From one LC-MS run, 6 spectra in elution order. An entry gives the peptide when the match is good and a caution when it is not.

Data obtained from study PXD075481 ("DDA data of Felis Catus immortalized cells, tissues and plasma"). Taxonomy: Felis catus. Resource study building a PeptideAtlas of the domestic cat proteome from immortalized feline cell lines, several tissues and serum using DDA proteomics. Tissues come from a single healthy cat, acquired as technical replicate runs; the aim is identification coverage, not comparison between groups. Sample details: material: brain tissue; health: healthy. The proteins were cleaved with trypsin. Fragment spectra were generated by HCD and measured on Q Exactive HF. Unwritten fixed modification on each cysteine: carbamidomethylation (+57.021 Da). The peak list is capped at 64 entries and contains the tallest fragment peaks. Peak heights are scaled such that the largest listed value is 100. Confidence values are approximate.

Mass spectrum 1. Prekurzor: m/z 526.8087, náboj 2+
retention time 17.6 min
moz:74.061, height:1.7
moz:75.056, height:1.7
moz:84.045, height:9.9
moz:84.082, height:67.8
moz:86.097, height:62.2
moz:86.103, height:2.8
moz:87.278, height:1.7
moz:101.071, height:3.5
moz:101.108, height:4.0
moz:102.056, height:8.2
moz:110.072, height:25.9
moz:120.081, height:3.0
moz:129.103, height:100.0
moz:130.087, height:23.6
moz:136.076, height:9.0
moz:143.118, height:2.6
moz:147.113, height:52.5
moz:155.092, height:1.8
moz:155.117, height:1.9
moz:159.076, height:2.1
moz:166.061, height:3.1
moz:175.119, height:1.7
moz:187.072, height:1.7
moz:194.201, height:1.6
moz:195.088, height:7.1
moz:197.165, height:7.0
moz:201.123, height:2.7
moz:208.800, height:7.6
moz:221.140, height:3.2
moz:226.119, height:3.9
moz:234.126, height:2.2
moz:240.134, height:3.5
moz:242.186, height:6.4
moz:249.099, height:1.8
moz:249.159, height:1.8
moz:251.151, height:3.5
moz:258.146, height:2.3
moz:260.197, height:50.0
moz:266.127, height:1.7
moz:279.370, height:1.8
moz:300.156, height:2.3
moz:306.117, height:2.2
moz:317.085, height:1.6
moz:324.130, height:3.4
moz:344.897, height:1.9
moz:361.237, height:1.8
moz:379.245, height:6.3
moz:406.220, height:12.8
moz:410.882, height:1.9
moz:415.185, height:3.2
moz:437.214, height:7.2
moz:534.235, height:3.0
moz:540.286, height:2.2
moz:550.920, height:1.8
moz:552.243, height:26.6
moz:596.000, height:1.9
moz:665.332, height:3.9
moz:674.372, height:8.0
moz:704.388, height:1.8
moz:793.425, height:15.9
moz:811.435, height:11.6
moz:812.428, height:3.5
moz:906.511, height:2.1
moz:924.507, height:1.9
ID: KIHGEIDIK (60%)
Measured neutral mass: 1051.603 Da
Marked peaks:
moz:74.061, height:1.7, label:none
moz:75.056, height:1.7, label:none
moz:84.045, height:9.9, label:immonium E-H2O
moz:84.082, height:67.8, label:immonium K-NH3
moz:86.097, height:62.2, label:immonium L/I
moz:86.103, height:2.8, label:none
moz:87.278, height:1.7, label:none
moz:101.071, height:3.5, label:none
moz:101.108, height:4.0, label:a(1)+
moz:102.056, height:8.2, label:immonium E
moz:110.072, height:25.9, label:immonium H
moz:120.081, height:3.0, label:none
moz:129.103, height:100.0, label:y(1)-H2O+
moz:130.087, height:23.6, label:y(1)-NH3+
moz:136.076, height:9.0, label:none
moz:143.118, height:2.6, label:none
moz:147.113, height:52.5, label:y(1)+
moz:155.092, height:1.8, label:none
moz:155.117, height:1.9, label:none
moz:159.076, height:2.1, label:int(GE-CO)
moz:166.061, height:3.1, label:none
moz:175.119, height:1.7, label:none
moz:187.072, height:1.7, label:int(GE)
moz:194.201, height:1.6, label:none
moz:195.088, height:7.1, label:int(HG)
moz:197.165, height:7.0, label:none
moz:201.123, height:2.7, label:none
moz:208.800, height:7.6, label:none
moz:221.140, height:3.2, label:none
moz:226.119, height:3.9, label:none
moz:234.126, height:2.2, label:none
moz:240.134, height:3.5, label:none
moz:242.186, height:6.4, label:b(2)+
moz:249.099, height:1.8, label:none
moz:249.159, height:1.8, label:none
moz:251.151, height:3.5, label:int(IH)
moz:258.146, height:2.3, label:none
moz:260.197, height:50.0, label:y(2)+
moz:266.127, height:1.7, label:none
moz:279.370, height:1.8, label:none
moz:300.156, height:2.3, label:int(GEI)
moz:306.117, height:2.2, label:none
moz:317.085, height:1.6, label:none
moz:324.130, height:3.4, label:int(HGE)
moz:344.897, height:1.9, label:none
moz:361.237, height:1.8, label:b(3)-H2O+
moz:379.245, height:6.3, label:b(3)+
moz:406.220, height:12.8, label:y(7)++
moz:410.882, height:1.9, label:none
moz:415.185, height:3.2, label:int(GEID)
moz:437.214, height:7.2, label:int(IHGE)
moz:534.235, height:3.0, label:none
moz:540.286, height:2.2, label:none
moz:550.920, height:1.8, label:none
moz:552.243, height:26.6, label:none
moz:596.000, height:1.9, label:none
moz:665.332, height:3.9, label:none
moz:674.372, height:8.0, label:y(6)+
moz:704.388, height:1.8, label:none
moz:793.425, height:15.9, label:b(7)+
moz:811.435, height:11.6, label:y(7)+
moz:812.428, height:3.5, label:none
moz:906.511, height:2.1, label:b(8)+
moz:924.507, height:1.9, label:y(8)+

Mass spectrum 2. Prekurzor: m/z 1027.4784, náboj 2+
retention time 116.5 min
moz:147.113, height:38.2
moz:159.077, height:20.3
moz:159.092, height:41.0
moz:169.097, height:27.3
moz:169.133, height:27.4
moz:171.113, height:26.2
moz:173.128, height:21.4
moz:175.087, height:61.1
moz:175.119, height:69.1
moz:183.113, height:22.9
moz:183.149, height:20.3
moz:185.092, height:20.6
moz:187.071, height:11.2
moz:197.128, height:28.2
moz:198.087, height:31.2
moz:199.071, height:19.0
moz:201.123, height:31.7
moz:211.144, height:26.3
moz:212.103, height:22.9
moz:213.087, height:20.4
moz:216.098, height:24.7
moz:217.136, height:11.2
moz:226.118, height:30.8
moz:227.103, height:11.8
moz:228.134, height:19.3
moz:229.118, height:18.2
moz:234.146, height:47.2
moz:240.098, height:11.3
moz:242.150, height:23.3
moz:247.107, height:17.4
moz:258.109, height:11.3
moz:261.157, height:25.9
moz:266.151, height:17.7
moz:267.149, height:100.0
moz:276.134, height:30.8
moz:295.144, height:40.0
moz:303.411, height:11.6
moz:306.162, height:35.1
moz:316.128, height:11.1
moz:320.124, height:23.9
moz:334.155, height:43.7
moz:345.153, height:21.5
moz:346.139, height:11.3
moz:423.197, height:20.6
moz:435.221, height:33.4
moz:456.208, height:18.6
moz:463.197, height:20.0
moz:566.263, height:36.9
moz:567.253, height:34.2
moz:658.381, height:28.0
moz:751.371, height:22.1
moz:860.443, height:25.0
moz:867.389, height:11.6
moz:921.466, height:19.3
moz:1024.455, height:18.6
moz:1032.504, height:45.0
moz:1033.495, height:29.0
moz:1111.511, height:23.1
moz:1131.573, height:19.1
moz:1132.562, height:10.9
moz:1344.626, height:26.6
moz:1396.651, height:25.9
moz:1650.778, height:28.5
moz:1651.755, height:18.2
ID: no peptide assigned
Measured neutral mass: 2052.942 Da

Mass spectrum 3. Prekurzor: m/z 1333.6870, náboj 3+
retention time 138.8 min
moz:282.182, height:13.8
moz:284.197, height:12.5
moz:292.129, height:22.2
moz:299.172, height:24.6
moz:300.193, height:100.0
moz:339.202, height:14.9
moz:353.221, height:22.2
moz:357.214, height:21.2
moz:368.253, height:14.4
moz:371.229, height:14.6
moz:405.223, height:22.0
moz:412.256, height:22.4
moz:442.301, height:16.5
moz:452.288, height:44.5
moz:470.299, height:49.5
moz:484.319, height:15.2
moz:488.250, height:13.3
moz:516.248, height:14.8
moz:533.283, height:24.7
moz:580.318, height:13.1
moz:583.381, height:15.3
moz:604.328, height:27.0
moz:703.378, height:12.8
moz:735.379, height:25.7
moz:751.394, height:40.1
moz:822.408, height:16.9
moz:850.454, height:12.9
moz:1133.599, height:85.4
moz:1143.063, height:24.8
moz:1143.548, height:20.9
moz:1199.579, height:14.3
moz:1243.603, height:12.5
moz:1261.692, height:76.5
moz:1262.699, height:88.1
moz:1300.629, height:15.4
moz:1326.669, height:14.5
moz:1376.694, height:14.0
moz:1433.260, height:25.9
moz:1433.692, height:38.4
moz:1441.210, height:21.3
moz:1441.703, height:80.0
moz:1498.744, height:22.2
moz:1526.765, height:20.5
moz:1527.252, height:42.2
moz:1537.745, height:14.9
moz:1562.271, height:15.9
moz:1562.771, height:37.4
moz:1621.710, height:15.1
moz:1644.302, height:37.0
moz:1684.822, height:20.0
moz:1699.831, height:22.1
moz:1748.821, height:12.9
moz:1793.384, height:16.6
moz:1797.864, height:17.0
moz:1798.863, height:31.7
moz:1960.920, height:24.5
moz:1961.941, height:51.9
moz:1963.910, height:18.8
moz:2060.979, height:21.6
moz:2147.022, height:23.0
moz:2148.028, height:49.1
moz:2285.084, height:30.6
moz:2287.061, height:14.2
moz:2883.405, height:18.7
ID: unknown
Measured neutral mass: 3998.039 Da

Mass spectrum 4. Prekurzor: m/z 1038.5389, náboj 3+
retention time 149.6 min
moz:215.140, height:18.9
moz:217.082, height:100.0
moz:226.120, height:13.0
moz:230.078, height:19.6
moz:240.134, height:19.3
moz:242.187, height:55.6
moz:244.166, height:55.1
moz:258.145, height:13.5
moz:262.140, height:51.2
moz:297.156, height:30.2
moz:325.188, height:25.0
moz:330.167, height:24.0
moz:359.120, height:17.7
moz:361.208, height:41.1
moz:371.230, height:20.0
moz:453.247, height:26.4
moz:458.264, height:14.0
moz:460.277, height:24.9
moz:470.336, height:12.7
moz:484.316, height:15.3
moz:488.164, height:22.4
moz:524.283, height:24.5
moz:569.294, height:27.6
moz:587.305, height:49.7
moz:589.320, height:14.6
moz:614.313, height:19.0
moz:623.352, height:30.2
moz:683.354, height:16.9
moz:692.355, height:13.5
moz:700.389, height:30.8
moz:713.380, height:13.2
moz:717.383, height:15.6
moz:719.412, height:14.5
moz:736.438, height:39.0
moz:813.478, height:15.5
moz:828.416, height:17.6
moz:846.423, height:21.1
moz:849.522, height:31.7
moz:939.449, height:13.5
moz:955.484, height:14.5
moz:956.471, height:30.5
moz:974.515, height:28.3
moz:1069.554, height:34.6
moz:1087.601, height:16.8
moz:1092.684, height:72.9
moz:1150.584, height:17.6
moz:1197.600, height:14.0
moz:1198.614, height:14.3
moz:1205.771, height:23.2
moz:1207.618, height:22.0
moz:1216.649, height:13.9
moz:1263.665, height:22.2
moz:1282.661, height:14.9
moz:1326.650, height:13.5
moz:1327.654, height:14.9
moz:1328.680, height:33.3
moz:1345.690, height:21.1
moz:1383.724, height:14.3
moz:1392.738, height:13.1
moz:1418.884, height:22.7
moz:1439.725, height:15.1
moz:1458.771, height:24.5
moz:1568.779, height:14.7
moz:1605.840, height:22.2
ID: unidentified
Measured neutral mass: 3112.595 Da
Part of the spectrum fits: NDEELNKLLGGVTIAQGGVLPNIQAVLLPK [z=3] - b(2)+ 230.078, y(2)+ 244.166, b(3)+ 359.120, y(4)+ 470.336, b(4)+ 488.164, b(8)+ 956.471, b(9)+ 1069.554, y(10)+ 1092.684, b(12)+ 1282.661

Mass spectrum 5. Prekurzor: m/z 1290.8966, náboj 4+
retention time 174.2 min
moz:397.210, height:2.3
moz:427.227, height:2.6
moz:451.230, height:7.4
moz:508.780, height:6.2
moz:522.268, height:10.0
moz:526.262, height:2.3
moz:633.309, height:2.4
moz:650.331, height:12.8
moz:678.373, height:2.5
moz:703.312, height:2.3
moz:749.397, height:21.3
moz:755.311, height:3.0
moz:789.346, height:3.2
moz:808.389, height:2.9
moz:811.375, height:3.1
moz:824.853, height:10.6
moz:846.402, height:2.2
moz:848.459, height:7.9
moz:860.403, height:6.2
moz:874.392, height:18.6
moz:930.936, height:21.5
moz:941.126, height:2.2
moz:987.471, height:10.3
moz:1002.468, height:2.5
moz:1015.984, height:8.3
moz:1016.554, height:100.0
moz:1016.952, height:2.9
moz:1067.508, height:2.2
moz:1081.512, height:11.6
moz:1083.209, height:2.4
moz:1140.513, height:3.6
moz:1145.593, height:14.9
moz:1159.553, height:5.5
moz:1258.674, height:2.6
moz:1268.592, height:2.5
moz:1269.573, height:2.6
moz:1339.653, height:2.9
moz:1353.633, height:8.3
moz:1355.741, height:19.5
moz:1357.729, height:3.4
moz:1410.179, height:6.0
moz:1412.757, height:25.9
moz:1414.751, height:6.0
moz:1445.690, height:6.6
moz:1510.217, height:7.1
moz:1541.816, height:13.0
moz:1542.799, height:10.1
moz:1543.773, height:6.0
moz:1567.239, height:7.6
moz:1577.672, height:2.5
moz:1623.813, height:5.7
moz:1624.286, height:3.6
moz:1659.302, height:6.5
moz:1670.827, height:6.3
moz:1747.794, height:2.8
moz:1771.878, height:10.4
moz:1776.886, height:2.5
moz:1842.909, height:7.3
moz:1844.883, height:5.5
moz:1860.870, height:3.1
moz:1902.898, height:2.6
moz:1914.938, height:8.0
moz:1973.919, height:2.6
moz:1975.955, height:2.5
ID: unidentified
Measured neutral mass: 5159.557 Da

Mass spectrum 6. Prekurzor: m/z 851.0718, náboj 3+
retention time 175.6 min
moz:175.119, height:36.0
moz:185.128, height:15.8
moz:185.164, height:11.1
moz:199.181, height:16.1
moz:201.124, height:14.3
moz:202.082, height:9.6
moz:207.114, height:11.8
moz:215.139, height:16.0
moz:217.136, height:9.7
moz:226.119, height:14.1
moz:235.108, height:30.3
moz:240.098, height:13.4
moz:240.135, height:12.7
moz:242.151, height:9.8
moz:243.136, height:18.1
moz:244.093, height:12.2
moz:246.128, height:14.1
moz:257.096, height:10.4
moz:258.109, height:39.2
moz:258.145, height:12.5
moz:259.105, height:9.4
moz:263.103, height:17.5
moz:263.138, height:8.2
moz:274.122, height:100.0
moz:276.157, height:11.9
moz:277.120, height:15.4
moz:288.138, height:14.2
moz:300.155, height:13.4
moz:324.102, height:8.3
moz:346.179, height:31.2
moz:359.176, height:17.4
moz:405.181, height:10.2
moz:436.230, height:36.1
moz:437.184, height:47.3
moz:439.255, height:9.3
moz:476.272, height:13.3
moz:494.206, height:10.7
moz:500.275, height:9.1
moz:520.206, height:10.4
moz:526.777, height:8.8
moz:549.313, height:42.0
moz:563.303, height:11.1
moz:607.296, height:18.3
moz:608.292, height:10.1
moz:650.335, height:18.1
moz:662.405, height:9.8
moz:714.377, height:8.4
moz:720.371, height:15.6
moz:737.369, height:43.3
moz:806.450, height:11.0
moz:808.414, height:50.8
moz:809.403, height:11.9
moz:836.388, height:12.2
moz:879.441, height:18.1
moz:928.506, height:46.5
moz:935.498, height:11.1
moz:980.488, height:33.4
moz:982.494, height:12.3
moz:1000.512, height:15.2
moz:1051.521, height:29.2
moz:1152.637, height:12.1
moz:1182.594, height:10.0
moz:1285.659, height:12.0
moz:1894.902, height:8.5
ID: unassigned
Measured neutral mass: 2550.194 Da